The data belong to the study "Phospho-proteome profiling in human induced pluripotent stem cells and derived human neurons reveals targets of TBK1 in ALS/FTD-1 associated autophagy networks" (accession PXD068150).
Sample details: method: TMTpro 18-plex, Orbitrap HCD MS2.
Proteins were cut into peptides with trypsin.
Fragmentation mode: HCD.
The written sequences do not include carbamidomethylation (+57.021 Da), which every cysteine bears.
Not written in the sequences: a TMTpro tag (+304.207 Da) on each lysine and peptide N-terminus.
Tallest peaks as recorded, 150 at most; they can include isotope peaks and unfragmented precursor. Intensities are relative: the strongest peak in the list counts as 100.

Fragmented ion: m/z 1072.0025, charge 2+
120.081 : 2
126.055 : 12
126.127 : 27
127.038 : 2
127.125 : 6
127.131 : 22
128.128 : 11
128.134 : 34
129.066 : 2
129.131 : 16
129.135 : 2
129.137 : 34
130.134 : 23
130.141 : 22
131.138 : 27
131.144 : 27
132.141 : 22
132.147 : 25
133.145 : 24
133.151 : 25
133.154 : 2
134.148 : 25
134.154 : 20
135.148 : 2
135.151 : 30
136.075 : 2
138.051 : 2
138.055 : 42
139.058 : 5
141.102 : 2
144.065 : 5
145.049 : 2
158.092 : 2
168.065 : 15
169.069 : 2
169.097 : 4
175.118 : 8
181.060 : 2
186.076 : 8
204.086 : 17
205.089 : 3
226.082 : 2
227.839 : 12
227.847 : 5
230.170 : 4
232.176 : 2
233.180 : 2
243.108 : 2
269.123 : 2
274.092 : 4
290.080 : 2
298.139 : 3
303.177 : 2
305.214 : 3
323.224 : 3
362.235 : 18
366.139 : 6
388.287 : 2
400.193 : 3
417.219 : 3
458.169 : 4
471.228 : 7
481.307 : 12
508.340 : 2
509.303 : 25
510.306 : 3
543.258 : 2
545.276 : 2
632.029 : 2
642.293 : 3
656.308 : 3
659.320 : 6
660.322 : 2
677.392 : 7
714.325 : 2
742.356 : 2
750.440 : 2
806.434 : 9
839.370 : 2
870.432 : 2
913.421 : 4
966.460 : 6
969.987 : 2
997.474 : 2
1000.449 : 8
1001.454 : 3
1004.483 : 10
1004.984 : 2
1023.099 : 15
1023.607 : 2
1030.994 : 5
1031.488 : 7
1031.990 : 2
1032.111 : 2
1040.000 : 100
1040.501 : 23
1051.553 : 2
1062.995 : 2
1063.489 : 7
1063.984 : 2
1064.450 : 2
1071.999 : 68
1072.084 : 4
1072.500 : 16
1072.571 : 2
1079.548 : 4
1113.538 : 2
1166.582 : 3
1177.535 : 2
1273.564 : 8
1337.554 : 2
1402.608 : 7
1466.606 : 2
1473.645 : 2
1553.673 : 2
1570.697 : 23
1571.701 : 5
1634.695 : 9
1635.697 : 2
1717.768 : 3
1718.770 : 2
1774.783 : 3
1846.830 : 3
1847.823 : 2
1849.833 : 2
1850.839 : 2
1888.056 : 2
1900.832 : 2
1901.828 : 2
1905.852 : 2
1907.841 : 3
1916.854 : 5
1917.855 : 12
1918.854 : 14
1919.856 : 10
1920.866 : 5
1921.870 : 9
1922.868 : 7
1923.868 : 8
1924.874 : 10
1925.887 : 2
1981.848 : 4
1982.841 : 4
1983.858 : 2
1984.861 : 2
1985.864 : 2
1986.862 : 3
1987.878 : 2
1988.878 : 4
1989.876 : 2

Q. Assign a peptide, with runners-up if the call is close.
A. GFPAECISGNM[Oxidation]NQNQR
Certainty: 99%
Alternatives: none found

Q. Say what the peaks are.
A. 120.081 -> imm. F; 126.127 -> reporter; 127.125 -> reporter; 127.131 -> reporter; 128.128 -> reporter; 128.134 -> reporter; 129.131 -> reporter; 129.135 -> reporter; 129.137 -> reporter; 130.134 -> reporter; 130.141 -> reporter; 131.138 -> reporter; 131.144 -> reporter; 132.141 -> reporter; 132.147 -> reporter; 133.145 -> reporter; 133.151 -> reporter; 133.154 -> reporter; 134.148 -> reporter; 134.154 -> reporter; 135.148 -> reporter; 135.151 -> reporter; 158.092 -> y(1)-NH3; 175.118 -> y(1); 298.139 -> internal PAE; 303.177 -> y(2); 305.214 -> whole tag; 362.235 -> b(1); 400.193 -> y(3)-NH3; 417.219 -> y(3); 458.169 -> internal PAEC; 481.307 -> a(2); 509.303 -> b(2); 510.306 -> b(2) isotope; 545.276 -> y(4); 642.293 -> y(5)-NH3; 659.320 -> y(5); 660.322 -> y(5) isotope; 677.392 -> b(4); 742.356 -> y(6)-CH4SO; 806.434 -> b(5); 913.421 -> y(8)-CH4SO; 966.460 -> b(6); 1000.449 -> y(9)-CH4SO; 1001.454 -> y(9)-CH4SO isotope; 1040.000 -> precursor-CH4SO(2+); 1040.501 -> precursor-CH4SO(2+) isotope; 1051.553 -> a(7); 1062.995 -> precursor-H2O(2+); 1063.489 -> precursor-NH3(2+); 1063.984 -> precursor-NH3(2+) isotope; 1064.450 -> y(9); 1071.999 -> precursor(2+); 1072.500 -> precursor(2+) isotope; 1079.548 -> b(7); 1113.538 -> y(10)-CH4SO; 1166.582 -> b(8); 1177.535 -> y(10); 1273.564 -> y(11)-CH4SO; 1337.554 -> y(11); 1402.608 -> y(12)-CH4SO; 1466.606 -> y(12); 1473.645 -> y(13)-CH4SO; 1570.697 -> y(14)-CH4SO; 1571.701 -> y(14)-CH4SO isotope; 1634.695 -> y(14); 1635.697 -> y(14) isotope; 1717.768 -> y(15)-CH4SO; 1718.770 -> y(15)-CH4SO isotope